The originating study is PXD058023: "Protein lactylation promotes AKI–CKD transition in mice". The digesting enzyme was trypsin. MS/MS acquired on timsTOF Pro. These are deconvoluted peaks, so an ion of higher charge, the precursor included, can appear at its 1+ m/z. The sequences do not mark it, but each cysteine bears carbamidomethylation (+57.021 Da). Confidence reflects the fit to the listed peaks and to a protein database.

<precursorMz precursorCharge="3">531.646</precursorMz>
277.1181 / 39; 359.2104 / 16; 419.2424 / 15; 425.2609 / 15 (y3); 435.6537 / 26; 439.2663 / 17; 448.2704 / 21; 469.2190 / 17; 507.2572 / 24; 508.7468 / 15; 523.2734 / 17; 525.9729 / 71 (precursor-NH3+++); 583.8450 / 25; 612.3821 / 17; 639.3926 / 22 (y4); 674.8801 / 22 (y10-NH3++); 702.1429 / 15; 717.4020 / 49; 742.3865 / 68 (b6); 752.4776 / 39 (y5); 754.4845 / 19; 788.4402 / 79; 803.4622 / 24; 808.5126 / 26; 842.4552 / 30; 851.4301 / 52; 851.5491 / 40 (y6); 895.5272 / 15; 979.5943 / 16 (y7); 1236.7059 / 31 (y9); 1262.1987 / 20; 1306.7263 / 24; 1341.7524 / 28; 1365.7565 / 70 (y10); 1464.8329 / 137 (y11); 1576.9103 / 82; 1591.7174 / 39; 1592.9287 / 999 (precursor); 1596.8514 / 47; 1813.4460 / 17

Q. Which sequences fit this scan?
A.
  KVEAWQVLK[hydroxyisobutyryl]HLR (strong, 90%)

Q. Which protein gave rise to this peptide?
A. Extracellular calcium-sensing receptor (Casr, Q9QY96), residues 454 to 465.